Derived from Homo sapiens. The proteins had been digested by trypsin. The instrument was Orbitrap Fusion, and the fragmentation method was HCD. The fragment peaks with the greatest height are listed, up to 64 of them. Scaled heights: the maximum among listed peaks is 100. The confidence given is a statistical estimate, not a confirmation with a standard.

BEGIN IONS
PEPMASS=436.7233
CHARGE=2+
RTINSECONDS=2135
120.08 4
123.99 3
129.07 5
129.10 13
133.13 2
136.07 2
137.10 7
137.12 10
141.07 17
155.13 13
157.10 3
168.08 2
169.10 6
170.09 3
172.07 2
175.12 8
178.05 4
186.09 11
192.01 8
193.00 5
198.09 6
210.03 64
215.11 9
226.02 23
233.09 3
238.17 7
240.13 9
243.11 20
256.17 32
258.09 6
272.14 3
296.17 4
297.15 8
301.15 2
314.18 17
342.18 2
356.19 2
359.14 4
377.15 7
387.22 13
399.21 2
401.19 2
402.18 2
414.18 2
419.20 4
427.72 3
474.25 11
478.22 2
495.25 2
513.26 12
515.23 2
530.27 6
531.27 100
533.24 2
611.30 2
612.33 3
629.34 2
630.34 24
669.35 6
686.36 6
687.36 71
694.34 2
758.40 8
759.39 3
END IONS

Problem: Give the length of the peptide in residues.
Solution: It has 10 residues.

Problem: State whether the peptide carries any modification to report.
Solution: Yes. Modification list: a heavy SILAC label on K10.

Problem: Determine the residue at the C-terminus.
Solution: Lysine, written K.

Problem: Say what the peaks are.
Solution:
155.13 → y1 +K[+8.0142]
256.17 → y2 +T
387.22 → y3 +M
474.25 → y4 +S
531.27 → y5 +G
630.34 → y6 +V
687.36 → y7 +G
758.40 → y8 +A
186.09 → b3 +GGA
243.11 → b4 +G
342.18 → b5 +V
137.12 → y1-H2O
238.17 → y2-H2O
513.26 → y5-H2O
612.33 → y6-H2O
669.35 → y7-H2O
168.08 → b3-H2O
215.11 → a4
314.18 → a5
427.72 → precursor-H2O++
129.07 → GA internal
129.10 → GV-CO internal
157.10 → GV internal
233.09 → MT internal
301.15 → GVGS internal
377.15 → GSMT internal

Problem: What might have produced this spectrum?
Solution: {"GGAGVGSMTK[+8.0142]": "99%"}

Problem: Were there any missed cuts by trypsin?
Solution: Missed cleavages: none.

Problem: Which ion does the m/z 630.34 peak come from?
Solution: The peak at m/z 630.34 belongs to y6, i.e. the last 6 residues (VGSMTK), charge 1+.

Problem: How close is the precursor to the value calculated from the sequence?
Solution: We calculate m/z 436.7229, so the error is +0.9 ppm.